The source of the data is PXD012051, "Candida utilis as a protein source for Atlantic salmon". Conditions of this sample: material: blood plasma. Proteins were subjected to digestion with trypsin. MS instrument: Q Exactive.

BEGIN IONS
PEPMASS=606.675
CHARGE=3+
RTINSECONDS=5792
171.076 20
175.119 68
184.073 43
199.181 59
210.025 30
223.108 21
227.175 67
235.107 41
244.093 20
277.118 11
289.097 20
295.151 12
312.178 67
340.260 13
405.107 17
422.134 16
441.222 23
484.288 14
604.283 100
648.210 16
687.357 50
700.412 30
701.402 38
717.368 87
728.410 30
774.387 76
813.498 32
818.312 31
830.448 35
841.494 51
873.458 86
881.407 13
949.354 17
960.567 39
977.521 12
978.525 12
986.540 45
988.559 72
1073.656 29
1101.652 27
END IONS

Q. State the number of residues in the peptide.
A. Its length is 14 residues.

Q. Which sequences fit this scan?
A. VIDRPFLFLIYEHR - almost certain

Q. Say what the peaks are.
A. {"175.119": "y1", "312.178": "y2", "441.222": "y3", "604.283": "y4", "717.368": "y5", "830.448": "y6", "977.521": "y7", "484.288": "b4", "728.410": "b6", "841.494": "b7", "988.559": "b8", "1101.652": "b9", "295.151": "y2-17", "700.412": "a6", "813.498": "a7", "960.567": "a8", "1073.656": "a9", "199.181": "internal LI-28", "227.175": "internal LI", "978.525": "y7 M+1"}

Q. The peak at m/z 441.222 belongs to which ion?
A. m/z 441.222: y3, the last 3 residues (EHR), charge 1+.